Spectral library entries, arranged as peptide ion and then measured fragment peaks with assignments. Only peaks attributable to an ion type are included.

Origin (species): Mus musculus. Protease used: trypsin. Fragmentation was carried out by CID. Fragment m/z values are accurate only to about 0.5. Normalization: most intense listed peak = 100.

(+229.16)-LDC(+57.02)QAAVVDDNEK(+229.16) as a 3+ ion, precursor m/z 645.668
	376.33 -> I=25 y(1)
	377.30 -> I=5 y(1) isotope
	409.32 -> I=11 b(5)++
	444.86 -> I=41 b(6)++
	474.69 -> I=13 y(6)++
	494.51 -> I=100 b(7)++
	505.29 -> I=7 y(2)
	524.33 -> I=6 y(7)++
	544.02 -> I=81 b(8)++
	639.92 -> I=46 precursor-H2O+++
	716.11 -> I=9 b(11)++
	734.32 -> I=9 y(4)
	780.59 -> I=42 b(12)++
	832.26 -> I=15 y(5)-NH3
	833.31 -> I=8 y(5)-NH3 isotope
	849.33 -> I=23 y(5)
	850.34 -> I=9 y(5) isotope
	888.67 -> I=24 b(6)
	931.37 -> I=11 y(6)-NH3
	948.52 -> I=16 y(6)
	987.46 -> I=19 b(7)
	988.47 -> I=10 b(7) isotope
Chance of being right: 99%

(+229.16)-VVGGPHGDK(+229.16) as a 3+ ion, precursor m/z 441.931
	343.24 -> I=5 y(4)++
	376.26 -> I=23 y(1)
	382.73 -> I=4 y(5)-H2O++
	388.85 -> I=66 b(6)++
	391.83 -> I=5 y(5)++
	417.37 -> I=21 b(7)++
	420.16 -> I=5 y(6)++
	435.99 -> I=42 precursor-H2O+++
	474.81 -> I=18 b(8)++
	485.25 -> I=6 b(3)
	491.23 -> I=18 y(2)
	498.32 -> I=9 y(8)++
	542.27 -> I=54 b(4)
	543.26 -> I=10 b(4) isotope
	548.22 -> I=100 y(3)
	549.26 -> I=12 y(3) isotope
	639.30 -> I=12 b(5)
Chance of being right: 99%

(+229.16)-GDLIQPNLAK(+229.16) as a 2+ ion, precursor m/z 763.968
	376.20 -> I=35 y(1)
	377.13 -> I=12 y(1) isotope
	402.01 -> I=41 b(2)
	447.26 -> I=31 y(2)
	515.03 -> I=23 b(3)
	516.19 -> I=10 b(3) isotope
	560.30 -> I=11 y(3)
	628.16 -> I=57 b(4)
	728.24 -> I=11 a(5)
	756.10 -> I=88 b(5)
	771.24 -> I=100 y(5)
	882.26 -> I=19 y(6)-NH3
	899.16 -> I=15 y(6)
Chance of being right: 99%

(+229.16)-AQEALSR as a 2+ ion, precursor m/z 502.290
	158.19 -> I=7 y(1)-NH3
	175.20 -> I=18 y(1)
	245.19 -> I=12 y(2)-NH3
	273.33 -> I=5 a(1)
	301.33 -> I=13 b(1)
	358.31 -> I=5 y(3)-NH3
	429.34 -> I=14 b(2)
	446.34 -> I=62 y(4)
	447.25 -> I=5 y(4) isotope
	493.41 -> I=100 precursor-H2O++
	530.33 -> I=9 a(3)
	558.42 -> I=70 b(3)
	575.39 -> I=8 y(5)
	629.34 -> I=37 b(4)
	703.35 -> I=14 y(6)
	742.51 -> I=58 b(5)
	829.46 -> I=48 b(6)
Chance of being right: 99%